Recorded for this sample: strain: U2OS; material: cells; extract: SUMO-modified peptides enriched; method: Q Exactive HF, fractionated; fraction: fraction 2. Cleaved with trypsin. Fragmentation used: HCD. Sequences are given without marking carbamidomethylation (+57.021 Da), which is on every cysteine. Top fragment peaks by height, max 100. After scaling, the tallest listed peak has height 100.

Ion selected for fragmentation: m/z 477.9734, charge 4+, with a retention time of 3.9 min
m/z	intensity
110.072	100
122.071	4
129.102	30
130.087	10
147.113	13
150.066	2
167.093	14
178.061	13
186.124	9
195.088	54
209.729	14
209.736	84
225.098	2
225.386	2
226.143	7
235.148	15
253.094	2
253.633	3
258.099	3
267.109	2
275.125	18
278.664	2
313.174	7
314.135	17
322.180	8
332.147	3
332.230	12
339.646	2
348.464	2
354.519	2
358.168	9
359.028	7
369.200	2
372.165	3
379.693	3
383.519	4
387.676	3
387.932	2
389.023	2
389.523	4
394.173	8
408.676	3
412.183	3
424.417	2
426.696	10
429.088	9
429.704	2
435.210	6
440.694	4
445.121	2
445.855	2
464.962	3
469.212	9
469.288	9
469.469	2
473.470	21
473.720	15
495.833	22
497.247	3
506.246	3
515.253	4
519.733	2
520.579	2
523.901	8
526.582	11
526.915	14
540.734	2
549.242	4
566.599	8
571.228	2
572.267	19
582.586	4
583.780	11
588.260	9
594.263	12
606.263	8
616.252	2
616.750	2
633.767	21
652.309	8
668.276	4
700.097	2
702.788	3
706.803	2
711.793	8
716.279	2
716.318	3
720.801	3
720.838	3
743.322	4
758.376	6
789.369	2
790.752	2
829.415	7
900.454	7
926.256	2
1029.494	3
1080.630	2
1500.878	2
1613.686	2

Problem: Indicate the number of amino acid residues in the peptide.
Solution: The peptide has 17 residues.

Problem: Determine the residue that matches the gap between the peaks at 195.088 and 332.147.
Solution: The distance between the peaks is 137.059, which fits the residue mass of histidine (H), 137.059.

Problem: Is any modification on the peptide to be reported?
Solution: None.

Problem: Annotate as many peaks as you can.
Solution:
m/z 147.113: y1
m/z 332.230: y3
m/z 469.288: y4
m/z 235.148: y4++
m/z 278.664: y5++
m/z 322.180: y6++
m/z 758.376: y7
m/z 379.693: y7++
m/z 829.415: y8
m/z 900.454: y9
m/z 1029.494: y10
m/z 515.253: y10++
m/z 583.780: y11++
m/z 389.523: y11+++
m/z 652.309: y12++
m/z 435.210: y12+++
m/z 720.838: y13++
m/z 789.369: y14++
m/z 526.582: y14+++
m/z 572.267: y15+++
m/z 195.088: b2
m/z 332.147: b3
m/z 606.263: b5
m/z 743.322: b6
m/z 372.165: b6++
m/z 440.694: b7++
m/z 540.734: b9++
m/z 633.767: b11++
m/z 720.801: b13++
m/z 588.260: b16+++
m/z 129.102: y1-H2O
m/z 130.087: y1-NH3
m/z 313.174: y6-H2O++
m/z 506.246: y10-H2O++
m/z 314.135: b3-H2O
m/z 668.276: b12-H2O++
m/z 711.793: b13-H2O++
m/z 167.093: a2
m/z 473.470: p-H2O++++
m/z 473.720: p-NH3++++
m/z 186.124: internal GK
m/z 225.098: internal SH
m/z 267.109: internal HE
m/z 275.125: internal HH
m/z 412.183: internal HHH
m/z 549.242: internal HHHH
m/z 110.072: Imm-H
m/z 526.915: y14+++ isotope

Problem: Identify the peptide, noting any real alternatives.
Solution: {"GHHHHHHEAADSSHGKK": "99%"}

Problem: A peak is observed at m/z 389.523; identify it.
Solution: Ion y11+++ is the peak at m/z 389.523: the last 11 residues (HEAADSSHGKK), charge 3+.

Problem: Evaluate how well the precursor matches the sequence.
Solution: Referenced to the computed m/z of 477.9732, the error is +0.5 ppm.

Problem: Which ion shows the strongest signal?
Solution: At m/z 110.072 the ion is Imm-H, which denotes the immonium ion of histidine.